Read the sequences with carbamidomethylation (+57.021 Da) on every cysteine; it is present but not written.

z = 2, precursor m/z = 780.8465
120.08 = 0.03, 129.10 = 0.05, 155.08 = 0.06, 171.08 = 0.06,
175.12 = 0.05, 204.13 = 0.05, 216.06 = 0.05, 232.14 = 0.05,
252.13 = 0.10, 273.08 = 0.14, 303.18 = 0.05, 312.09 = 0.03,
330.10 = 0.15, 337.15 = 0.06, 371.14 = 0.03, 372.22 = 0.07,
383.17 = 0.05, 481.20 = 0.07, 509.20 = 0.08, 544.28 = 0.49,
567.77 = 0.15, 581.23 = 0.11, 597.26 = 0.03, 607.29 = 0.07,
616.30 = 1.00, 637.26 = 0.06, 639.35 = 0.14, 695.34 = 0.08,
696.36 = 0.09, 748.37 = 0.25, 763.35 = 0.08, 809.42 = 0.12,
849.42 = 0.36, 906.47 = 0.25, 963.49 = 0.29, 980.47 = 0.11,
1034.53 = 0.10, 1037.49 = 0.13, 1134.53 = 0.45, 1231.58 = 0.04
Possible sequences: {"(+43.01)-GDGGPPGMTGFP(+15.99)GAAGR": 0.90}
PTMs: carbamylation on the N-terminus and oxidation on P12
Share of listed intensity explained: 71%
Bonds covered: 12 of 16
Source protein: Collagen alpha-2(I) chain (COL1A2, P08123)
Organism: Homo sapiens
Peak identities:
m/z 175.12: y1 +R
m/z 232.14: y2 +G
m/z 303.18: y3 +A
m/z 544.28: y6 +P(+15.99)GA
m/z 748.37: y8 +GF
m/z 849.42: y9 +T
m/z 980.47: y10 +M
m/z 1037.49: y11 +G
m/z 1134.53: y12 +P
m/z 567.77: y12^2+
m/z 1231.58: y13 +P
m/z 616.30: y13^2+
m/z 216.06: b2 +(+43.01)-GD
m/z 273.08: b3 +G
m/z 330.10: b4 +G
m/z 581.23: b7 +PPG
m/z 607.29: y13-H2O^2+
m/z 312.09: b4-H2O
m/z 155.08: int GP
m/z 171.08: int P(+15.99)G
m/z 252.13: int GPP
m/z 383.17: int PPGM
m/z 120.08: immonium F

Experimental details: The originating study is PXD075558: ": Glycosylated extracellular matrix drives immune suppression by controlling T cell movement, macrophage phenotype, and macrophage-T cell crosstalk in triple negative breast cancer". Source organism: Homo sapiens. Proteins were subjected to digestion with trypsin. Data acquired on Q Exactive.